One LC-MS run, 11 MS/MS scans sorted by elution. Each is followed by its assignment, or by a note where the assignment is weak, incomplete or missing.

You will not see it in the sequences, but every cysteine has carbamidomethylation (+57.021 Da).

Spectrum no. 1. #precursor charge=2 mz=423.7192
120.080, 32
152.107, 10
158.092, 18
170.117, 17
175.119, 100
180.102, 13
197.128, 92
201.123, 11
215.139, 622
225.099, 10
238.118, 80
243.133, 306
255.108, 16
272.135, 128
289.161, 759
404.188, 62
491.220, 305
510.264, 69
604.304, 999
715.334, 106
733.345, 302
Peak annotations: y1 175.119; y2 289.161; y3 404.188; y4 491.220; y5 604.304; y6 733.345; b2 243.133; y1-17 158.092; y2-17 272.135; y6-18 715.334; a2 215.139; LS internal 201.123
Peptide candidates:
1. LELSDNR (confidence 0.99)
Precursor error: -0.5 ppm
Observed mass: 845.424 Da

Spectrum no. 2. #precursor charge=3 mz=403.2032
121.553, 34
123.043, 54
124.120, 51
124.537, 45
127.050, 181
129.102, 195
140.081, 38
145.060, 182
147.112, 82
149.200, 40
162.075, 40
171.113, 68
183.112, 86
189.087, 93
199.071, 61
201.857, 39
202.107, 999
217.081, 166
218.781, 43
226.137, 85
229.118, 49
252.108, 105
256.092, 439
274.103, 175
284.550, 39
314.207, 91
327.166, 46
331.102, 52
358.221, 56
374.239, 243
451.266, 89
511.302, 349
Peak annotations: no assignments
Peptide candidates: not identified
Observed mass: 1206.588 Da

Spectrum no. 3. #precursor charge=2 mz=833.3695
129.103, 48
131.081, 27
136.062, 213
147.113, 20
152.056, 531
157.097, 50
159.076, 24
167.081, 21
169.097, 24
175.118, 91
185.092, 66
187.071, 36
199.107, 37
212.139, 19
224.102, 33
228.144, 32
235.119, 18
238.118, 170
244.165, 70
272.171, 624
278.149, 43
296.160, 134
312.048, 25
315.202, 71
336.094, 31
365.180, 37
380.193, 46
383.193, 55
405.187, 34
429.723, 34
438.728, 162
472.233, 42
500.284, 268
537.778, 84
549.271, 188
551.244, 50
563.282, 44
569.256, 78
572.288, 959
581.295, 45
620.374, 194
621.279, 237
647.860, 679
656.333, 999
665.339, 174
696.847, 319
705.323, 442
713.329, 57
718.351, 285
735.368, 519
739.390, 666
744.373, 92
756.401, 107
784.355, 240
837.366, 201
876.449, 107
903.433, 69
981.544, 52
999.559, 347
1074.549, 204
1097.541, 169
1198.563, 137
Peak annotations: no assignments
Peptide candidates: no reliable match
Observed mass: 1664.724 Da

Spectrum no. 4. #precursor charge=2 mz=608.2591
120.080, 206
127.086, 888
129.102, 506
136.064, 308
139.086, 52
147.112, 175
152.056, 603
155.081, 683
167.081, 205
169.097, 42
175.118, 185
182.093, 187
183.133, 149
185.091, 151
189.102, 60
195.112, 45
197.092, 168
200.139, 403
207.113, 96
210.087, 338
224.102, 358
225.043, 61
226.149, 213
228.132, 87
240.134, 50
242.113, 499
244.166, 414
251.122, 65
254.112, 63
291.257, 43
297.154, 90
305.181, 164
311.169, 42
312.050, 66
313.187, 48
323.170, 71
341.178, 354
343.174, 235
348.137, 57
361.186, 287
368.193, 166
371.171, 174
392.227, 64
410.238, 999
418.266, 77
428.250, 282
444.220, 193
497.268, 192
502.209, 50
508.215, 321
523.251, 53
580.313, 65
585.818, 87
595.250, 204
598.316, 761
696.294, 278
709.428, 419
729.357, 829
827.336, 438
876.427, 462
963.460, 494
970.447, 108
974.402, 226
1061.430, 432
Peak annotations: y1 147.112; y2 244.166; y4 508.215; y5 595.250; y6 696.294; y7 827.336; y8 974.402; y9 1061.430; b2 155.081; b3 242.113; y1-18 129.102; y3-98 313.187; y4-98 410.238; y5-98 497.268; y6-98 598.316; y7-98 729.357; y8-98 876.427; y9-98 963.460; b3-18 224.102; b4-18 371.171; b5-18 502.209; a2 127.086; PS-18 internal 167.081; PS internal 185.091; imm F 120.080
Peptide candidates:
1. GPSFMTSPS(ph)PK (confidence 0.95)
Precursor error: -0.5 ppm
Observed mass: 1214.504 Da

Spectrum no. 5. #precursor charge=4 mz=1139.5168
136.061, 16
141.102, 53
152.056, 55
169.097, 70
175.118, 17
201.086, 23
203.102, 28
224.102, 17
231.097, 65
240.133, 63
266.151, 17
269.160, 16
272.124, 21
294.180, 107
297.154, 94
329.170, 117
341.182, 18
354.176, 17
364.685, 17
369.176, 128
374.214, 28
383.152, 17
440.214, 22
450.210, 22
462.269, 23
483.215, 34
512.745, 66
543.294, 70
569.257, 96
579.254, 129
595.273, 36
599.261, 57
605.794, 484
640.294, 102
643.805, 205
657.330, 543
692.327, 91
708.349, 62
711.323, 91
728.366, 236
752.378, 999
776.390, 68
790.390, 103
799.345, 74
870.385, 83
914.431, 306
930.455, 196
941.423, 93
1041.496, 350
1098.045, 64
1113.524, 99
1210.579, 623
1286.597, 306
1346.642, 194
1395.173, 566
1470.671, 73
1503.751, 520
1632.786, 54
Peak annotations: no assignments
Peptide candidates: none found
Observed mass: 4554.038 Da

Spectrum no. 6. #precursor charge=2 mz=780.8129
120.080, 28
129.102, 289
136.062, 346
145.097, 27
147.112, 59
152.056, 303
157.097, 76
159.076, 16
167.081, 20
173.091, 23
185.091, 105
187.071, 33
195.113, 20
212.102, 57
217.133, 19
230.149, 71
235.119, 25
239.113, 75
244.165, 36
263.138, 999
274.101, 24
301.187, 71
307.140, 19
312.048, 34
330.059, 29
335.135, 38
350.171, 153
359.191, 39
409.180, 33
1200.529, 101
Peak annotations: no assignments
Peptide candidates: not identified
Observed mass: 1559.611 Da

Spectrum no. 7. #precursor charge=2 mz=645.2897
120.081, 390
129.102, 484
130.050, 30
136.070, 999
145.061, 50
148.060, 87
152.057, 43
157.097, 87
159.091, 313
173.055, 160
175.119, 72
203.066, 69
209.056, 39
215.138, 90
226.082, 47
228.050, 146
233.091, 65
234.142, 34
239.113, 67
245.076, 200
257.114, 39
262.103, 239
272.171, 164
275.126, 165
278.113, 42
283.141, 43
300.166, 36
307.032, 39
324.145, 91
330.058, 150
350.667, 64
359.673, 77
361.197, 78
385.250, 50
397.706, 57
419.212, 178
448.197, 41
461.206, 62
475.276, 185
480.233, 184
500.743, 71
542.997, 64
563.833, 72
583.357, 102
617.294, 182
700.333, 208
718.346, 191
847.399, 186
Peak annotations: y1 175.119; y2 272.171; b2 215.138; b4 461.206; b6-98 700.333
Peptide candidates:
1. LTMDRT(ph)GYPR (confidence 0.30)
2. LTMDRTGY(ph)PR (confidence 0.20)
3. none of these (confidence 0.50)
Localization is not certain.
Observed mass: 1288.565 Da

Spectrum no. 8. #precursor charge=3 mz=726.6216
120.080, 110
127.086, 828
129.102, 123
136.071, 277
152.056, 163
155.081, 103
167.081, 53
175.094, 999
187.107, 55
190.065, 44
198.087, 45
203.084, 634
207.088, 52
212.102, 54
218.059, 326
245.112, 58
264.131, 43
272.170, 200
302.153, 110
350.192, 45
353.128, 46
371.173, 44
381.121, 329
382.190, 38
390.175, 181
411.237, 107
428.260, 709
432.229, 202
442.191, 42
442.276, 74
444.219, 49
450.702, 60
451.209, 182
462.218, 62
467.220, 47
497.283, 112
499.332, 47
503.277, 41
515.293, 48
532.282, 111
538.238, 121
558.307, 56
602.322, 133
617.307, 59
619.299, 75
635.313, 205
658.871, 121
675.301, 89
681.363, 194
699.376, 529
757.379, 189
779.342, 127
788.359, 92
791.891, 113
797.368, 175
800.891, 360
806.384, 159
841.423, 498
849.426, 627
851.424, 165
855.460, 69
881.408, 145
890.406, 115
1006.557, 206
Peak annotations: no assignments
Peptide candidates: none found
Observed mass: 2176.843 Da

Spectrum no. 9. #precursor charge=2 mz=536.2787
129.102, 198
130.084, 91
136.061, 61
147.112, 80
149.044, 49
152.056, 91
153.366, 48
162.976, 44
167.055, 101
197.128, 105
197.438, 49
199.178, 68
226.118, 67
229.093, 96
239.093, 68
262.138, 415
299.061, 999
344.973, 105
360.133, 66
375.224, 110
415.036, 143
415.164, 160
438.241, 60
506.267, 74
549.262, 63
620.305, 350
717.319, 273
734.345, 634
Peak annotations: y1 147.112; y2 262.138; y1-18 129.102; y1-17 130.084
Peptide candidates:
1. KAAKM(ox)YTDK (confidence 0.40)
2. none of these (confidence 0.60)
Observed mass: 1070.543 Da

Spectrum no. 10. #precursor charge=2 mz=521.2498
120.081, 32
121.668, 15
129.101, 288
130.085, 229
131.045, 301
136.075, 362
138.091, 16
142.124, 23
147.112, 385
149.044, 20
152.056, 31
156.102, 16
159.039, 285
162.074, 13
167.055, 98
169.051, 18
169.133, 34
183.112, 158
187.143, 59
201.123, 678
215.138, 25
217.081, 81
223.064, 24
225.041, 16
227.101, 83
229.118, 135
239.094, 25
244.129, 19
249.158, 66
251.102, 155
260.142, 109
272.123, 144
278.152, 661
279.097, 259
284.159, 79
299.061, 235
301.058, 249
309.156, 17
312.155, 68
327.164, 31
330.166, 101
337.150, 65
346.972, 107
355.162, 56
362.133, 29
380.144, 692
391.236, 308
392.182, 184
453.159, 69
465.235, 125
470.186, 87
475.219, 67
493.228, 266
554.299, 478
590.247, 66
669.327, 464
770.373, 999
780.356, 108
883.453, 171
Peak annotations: no assignments
Peptide candidates: unidentified
Observed mass: 1040.485 Da

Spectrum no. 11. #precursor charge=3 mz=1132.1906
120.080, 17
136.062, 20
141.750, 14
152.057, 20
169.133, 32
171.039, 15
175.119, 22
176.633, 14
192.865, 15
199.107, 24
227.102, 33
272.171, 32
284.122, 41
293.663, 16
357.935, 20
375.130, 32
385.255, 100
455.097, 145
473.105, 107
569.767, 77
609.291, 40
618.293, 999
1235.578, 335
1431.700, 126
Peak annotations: y1 175.119; y2 272.171; y3 385.255; y9(2+) 569.767; y10 1235.578; y10(2+) 618.293; y12 1431.700; y10-18(2+) 609.291; EP-28 internal 199.107; EP internal 227.102; PEG internal 284.122
Peptide candidates:
1. LT(ph)DPKEDPIYDEPEGLAPVPPQGLY(ph)DLPR (confidence 0.30)
2. LTDPKEDPIY(ph)DEPEGLAPVPPQGLY(ph)DLPR (confidence 0.30)
3. none of these (confidence 0.40)
Localization is not certain.
Observed mass: 3393.550 Da

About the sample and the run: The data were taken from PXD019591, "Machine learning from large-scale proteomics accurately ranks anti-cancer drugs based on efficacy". Species of origin: Homo sapiens. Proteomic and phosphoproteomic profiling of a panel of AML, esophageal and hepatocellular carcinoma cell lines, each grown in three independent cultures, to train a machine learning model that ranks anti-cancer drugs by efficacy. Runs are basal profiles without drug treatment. Proteolysis was carried out with trypsin. Mass spectrometer: Q Exactive Plus.